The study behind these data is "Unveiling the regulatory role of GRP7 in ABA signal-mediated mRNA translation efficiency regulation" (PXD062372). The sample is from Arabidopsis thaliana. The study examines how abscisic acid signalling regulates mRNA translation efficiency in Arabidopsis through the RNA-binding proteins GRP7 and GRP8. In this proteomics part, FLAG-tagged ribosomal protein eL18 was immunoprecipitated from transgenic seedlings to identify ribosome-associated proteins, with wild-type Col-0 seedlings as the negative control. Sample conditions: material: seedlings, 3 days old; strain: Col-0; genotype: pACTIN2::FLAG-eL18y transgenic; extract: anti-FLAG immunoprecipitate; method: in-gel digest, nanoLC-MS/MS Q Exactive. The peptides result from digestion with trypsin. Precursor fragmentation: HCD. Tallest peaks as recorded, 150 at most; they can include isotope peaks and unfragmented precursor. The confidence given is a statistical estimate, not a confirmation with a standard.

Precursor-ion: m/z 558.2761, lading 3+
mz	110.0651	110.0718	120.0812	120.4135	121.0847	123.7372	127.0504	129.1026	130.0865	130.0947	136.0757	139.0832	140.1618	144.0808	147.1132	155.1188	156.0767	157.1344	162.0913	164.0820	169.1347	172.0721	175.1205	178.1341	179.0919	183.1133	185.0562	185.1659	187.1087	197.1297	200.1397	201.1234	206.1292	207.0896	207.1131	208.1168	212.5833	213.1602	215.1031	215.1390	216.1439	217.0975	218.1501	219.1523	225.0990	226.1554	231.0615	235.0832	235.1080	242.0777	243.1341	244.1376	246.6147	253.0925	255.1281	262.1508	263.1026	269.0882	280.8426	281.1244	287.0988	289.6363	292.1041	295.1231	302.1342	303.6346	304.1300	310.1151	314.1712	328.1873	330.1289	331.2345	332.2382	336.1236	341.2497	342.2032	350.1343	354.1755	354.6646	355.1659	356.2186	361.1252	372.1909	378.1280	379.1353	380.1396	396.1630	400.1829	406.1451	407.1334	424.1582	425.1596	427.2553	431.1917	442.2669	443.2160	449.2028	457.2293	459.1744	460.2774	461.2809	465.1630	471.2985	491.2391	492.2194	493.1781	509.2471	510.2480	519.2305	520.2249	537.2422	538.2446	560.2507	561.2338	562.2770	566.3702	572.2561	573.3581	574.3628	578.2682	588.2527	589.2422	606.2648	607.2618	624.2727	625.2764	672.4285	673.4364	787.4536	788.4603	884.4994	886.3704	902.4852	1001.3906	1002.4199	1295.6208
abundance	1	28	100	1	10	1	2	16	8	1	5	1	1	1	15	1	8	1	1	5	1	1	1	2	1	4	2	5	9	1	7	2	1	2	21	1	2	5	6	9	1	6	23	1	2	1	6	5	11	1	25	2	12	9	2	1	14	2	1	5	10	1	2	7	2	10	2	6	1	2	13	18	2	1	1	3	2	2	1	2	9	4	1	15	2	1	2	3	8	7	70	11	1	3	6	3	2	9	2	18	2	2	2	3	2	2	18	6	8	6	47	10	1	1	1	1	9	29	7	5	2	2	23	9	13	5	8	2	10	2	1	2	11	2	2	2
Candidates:
1. HN[Deamidated]GNISFDDVIEIAK 0.98
Modified residues: deamidation on N2 | Molecular formula: C73H113N19O26 | Backbone bonds with an ion: 13 of 14 | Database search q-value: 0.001 | Species: Arabidopsis thaliana | Measured neutral mass: 1671.806 Da
Interpreted peaks: imm(H) = 110.07; imm(F) = 120.08; imm(F) isotope = 121.08; b2 2+ = 127.05; y1-H2O = 129.10; y1-NH3 = 130.09; y1 = 147.11; int GN = 172.07; int VI-CO = 185.17; int DV-CO = 187.11; y2-H2O = 200.14; y2-NH3 = 201.12; int SF-CO = 207.11; int SF-CO isotope = 208.12; b4 2+ = 212.58; int VI = 213.16; int DV = 215.10; int IE-CO = 215.14; int IE-CO isotope = 216.14; int SF-H2O = 217.10; y2 = 218.15; y2 isotope = 219.15; a2 = 225.10; int DD = 231.06; b2-H2O = 235.08; int SF = 235.11; int IE = 243.13; int IE isotope = 244.14; b2 = 253.09; int FD = 263.10; int N[Deamidated]GN = 287.10; b3-H2O = 292.10; b6-H2O 2+ = 303.63; b6-NH3 2+ = 304.13; b3 = 310.12; int EIA = 314.17; int DVI = 328.19; int DDV = 330.13; y3 = 331.23; y3 isotope = 332.24; int VIE = 342.20; int SFD = 350.13; int IEI = 356.22; int GNIS = 372.19; int FDD = 378.13; int FDD isotope = 379.14; int FDD 2nd isotope = 380.14; a4 = 396.16; int N[Deamidated]GNI = 400.18; b4-H2O = 406.15; b4-NH3 = 407.13; b4 = 424.16; b4 isotope = 425.16; int IEIA = 427.26; y4-H2O = 442.27; int DDVI = 443.22; int DVIE = 457.23; y4 = 460.28; y4 isotope = 461.28; int SFDD = 465.16; a5 = 509.25; a5 isotope = 510.25; b5-H2O = 519.23; b5 = 537.24; b5 isotope = 538.24; y5 = 573.36; y5 isotope = 574.36; b6-H2O = 606.26; b6 = 624.27; b6 isotope = 625.28; y6 = 672.43; y6 isotope = 673.44; y7 = 787.45; y7 isotope = 788.46; b8 = 886.37; y8 = 902.49; b9 = 1001.39